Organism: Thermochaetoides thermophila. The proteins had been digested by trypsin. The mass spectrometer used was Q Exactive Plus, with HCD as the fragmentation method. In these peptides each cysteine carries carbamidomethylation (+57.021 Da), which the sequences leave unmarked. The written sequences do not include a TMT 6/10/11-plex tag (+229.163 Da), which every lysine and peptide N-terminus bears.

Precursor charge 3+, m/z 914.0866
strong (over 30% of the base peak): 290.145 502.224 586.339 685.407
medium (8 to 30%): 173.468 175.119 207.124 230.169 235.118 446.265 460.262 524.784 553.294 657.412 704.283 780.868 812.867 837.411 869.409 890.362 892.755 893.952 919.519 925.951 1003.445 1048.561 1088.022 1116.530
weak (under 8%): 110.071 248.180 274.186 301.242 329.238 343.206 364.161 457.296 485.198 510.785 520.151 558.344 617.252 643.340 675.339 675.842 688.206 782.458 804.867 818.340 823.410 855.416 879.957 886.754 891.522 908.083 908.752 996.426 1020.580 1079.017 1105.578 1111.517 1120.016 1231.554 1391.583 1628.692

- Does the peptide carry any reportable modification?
  Yes. To be listed: oxidation on M10.

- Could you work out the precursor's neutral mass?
  The expression (m/z − 1.00728) × 3 evaluates to 2739.238 Da.

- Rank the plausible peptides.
  #1 VQEVPHEGPM(+15.99)CDLLWSDPDDR (confidence 99%)

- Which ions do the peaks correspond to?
  110.071	immonium H
175.119	y(1)
207.124	internal-PH-28
230.169	whole tag
235.118	internal-PH
290.145	y(2)
301.242	a(1)
329.238	b(1)
364.161	internal-PHE
457.296	b(2)
460.262	b(6)^2
485.198	y(4)-17
502.224	y(4)
520.151	internal-PM(+15.99)CD
524.784	b(7)^2
553.294	b(8)^2
558.344	a(3)
586.339	b(3)
617.252	y(5)
657.412	a(4)
675.339	b(10)^2
675.842	b(10)^2 M+1
685.407	b(4)
704.283	y(6)
782.458	b(5)
812.867	b(12)^2
818.340	y(13)^2
869.409	b(13)^2
890.362	y(7)
891.522	a(6)
892.755	precursor-64^3
908.083	precursor-18^3
919.519	b(6)
925.951	b(14)^2
1003.445	y(8)
1048.561	b(7)
1105.578	b(8)
1116.530	y(9)
1120.016	b(17)^2
1231.554	y(10)
1391.583	y(11)
1628.692	y(14)-64

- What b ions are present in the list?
  b1, b2, b3, b4, b5, b6, b7, b8, b10, b12, b13, b14 and b17.

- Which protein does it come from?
  Serine/threonine-protein phosphatase (CTHT_0034640, G0S6E6, Chaetomium thermophilum), residues 206 to 226.